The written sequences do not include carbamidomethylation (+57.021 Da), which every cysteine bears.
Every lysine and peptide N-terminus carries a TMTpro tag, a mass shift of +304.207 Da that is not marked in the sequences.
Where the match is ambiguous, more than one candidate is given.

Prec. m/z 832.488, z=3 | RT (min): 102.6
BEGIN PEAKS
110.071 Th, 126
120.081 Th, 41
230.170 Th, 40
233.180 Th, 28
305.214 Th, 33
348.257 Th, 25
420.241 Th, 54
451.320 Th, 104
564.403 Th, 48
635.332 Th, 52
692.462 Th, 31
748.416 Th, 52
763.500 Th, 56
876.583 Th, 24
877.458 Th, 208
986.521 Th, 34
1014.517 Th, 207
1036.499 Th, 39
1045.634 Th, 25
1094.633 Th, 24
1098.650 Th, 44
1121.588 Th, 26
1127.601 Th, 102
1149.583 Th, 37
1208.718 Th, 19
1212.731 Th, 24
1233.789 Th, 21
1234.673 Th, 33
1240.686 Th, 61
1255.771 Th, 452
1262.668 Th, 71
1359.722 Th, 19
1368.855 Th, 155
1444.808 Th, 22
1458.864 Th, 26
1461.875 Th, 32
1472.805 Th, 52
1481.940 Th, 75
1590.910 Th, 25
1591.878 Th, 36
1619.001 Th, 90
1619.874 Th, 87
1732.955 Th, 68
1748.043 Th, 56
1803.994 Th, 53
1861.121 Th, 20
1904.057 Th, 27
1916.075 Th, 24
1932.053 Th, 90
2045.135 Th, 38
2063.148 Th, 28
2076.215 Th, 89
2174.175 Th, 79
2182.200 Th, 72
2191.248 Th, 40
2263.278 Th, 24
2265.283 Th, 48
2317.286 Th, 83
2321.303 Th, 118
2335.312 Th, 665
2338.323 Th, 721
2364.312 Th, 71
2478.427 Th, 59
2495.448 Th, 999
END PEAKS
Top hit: unknown

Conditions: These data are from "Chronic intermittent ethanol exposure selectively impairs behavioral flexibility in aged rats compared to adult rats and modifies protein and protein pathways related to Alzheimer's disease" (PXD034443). The sample was sourced from Rattus norvegicus. The sample: material: hippocampus; time: aged (70 weeks old at start); tmt mix: ethanol gavage and water gavage rats; fraction: 19. Protein digestion was performed with trypsin. Spectrometer: Q Exactive HF.